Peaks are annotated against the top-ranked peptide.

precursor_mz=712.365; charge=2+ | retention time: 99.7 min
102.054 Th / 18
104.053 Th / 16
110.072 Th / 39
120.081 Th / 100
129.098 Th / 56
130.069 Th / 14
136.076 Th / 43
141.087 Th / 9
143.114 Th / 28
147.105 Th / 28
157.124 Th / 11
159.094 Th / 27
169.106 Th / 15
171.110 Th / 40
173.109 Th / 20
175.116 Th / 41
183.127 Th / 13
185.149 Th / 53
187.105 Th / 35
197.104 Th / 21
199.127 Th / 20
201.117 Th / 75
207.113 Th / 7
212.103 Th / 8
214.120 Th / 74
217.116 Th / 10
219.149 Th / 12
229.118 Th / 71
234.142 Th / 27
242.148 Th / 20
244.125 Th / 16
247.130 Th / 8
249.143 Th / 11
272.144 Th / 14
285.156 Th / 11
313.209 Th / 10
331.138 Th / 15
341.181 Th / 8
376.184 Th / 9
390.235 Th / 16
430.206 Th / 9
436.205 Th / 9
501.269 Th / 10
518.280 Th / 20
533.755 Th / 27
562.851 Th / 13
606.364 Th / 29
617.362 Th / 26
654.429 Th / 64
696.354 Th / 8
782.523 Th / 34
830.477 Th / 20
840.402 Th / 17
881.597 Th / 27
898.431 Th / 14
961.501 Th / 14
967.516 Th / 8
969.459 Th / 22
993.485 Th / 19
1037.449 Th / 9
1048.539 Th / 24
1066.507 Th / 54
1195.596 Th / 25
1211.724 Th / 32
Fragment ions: 102.05 [E immonium], 104.05 [M immonium], 120.08 [F immonium], 217.12 [y2-NH3], 229.12 [b2], 234.14 [y2], 285.16 [int VQG], 376.18 [b3], 390.24 [y4], 501.27 [y5-NH3], 518.28 [y5], 617.36 [y6], 830.48 [y8], 961.50 [y9], 1048.54 [y10], 1195.60 [y11]
Leading candidate: VEFSMNVVQGVSK
Conf.: 0.99
Molecular formula: C62H102N16O20S
Calculated mass: 1422.7177 Da
Cleavages seen: 8 of 12
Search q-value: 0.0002
Protein match: Glutathione hydrolase (GGT5, A0A8V1AD56)
Taxon: Gallus gallus
Neutral mass: 1422.715 Da
Residues whose order the peaks leave open: V1-E2, N6-V7, G10-V11, S12-K13

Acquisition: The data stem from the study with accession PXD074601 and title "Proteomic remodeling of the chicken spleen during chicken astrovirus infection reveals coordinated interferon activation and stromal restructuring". Source species: Gallus gallus. Conditions of this sample: strain: specific-pathogen-free White Leghorn; material: spleen; time: 4 days post-infection. Protease used: trypsin. Mass spectrometer used: Q Exactive.